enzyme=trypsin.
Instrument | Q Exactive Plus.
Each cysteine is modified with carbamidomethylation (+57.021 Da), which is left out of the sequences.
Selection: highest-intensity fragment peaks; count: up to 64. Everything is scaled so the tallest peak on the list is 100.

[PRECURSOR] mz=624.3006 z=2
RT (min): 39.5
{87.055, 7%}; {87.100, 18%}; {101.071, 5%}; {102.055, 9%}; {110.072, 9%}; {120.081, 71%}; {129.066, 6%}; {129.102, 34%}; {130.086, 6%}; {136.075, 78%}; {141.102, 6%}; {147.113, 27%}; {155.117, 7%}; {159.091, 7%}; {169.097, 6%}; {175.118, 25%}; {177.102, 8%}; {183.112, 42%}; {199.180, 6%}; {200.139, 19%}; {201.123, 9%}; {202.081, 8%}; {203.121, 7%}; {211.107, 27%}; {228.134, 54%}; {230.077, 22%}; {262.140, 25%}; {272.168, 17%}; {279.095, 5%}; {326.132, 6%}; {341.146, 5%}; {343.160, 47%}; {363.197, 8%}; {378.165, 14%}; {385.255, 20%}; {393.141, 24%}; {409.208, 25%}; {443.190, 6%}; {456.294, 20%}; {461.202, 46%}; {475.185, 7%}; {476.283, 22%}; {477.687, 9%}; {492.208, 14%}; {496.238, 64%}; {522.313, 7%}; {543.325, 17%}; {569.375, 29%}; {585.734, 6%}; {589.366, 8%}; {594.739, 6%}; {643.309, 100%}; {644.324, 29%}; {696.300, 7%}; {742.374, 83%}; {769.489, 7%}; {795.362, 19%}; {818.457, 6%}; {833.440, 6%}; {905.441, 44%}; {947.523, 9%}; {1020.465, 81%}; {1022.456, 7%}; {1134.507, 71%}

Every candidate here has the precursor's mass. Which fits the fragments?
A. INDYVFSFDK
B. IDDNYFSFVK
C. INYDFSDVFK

Answer A: INDYVFSFDK. Matched fragment ions of the b and y series: 11 for A, 2 for B and 5 for C.

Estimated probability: 99%
Assigned peaks: y1 147.11 | y2 262.14 | y3 409.21 | y4 496.24 | y5 643.31 | y6 742.37 | y7 905.44 | y8 1020.47 | y9 1134.51 | b2 228.13 | b3 343.16 | y1-H2O 129.10 | y1-NH3 130.09 | b2-NH3 211.11 | b3-NH3 326.13 | a2 200.14 | internal-ND-CO 202.08 | internal-ND 230.08 | internal-DY 279.10 | internal-DYV 378.17 | internal-NDY 393.14 | internal-NDYV 492.21 | N immonium 87.06 | F immonium 120.08 | Y immonium 136.08